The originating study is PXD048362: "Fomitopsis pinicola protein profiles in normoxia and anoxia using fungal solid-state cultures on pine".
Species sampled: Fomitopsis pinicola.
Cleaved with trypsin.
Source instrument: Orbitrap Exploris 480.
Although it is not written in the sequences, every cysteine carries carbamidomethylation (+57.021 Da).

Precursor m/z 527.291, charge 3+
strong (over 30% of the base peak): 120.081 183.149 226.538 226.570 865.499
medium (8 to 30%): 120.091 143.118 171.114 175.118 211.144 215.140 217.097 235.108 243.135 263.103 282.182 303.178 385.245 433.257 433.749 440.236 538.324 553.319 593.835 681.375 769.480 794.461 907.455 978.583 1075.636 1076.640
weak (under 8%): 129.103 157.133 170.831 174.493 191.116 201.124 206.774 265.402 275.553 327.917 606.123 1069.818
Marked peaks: imm(F) at 120.081 | y7 at 865.499 | PL-28 internal at 183.149 | y9^2 at 538.324 | b2 at 263.103 | a2 at 235.108 | PL internal at 211.144 | y5 at 681.375 | y6 at 794.461 | y1 at 175.118 | PLA internal at 282.182 | LE internal at 243.135 | LE-28 internal at 215.140 | y9 at 1075.636 | y2 at 303.178 | y3 at 440.236 | y8 at 978.583 | y4 at 553.319 | y10-18^2 at 593.835 | y7^2 at 433.257
Putative peptide: FDLEPLALQIHQR
Match confidence: confident, 99%
PTMs: none; Matched intensity: 58%; Observed mass: 1578.851 Da